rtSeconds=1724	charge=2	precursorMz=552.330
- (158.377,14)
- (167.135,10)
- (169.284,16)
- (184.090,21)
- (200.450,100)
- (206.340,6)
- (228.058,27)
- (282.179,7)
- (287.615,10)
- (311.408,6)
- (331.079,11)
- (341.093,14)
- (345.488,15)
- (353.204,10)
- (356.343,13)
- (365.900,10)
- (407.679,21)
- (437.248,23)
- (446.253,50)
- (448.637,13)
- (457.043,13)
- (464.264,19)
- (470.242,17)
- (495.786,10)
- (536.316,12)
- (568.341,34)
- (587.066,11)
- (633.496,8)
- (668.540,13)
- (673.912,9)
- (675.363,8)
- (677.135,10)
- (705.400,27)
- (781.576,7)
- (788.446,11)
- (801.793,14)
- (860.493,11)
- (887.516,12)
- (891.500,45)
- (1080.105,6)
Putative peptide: IVSVHPVGAPK - 99%
Monoisotopic mass: 1102.6499 Da; Matched intensity: 33%; Cleavages seen: 5 of 10; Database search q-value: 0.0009; Species: Bombyx mori
Identified fragments: y(9)^2 446.253, y(9) 891.500, y(6) 568.341, y(7) 705.400, y(9)-H2O^2 437.248, b(5) 536.316, b(9) 860.493, y(10)^2 495.786, y(7)^2 353.204, b(3)-H2O 282.179

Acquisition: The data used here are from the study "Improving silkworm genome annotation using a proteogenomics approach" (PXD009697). organism=Bombyx mori. The protein sample was treated with trypsin for digestion. The data come from LTQ Orbitrap.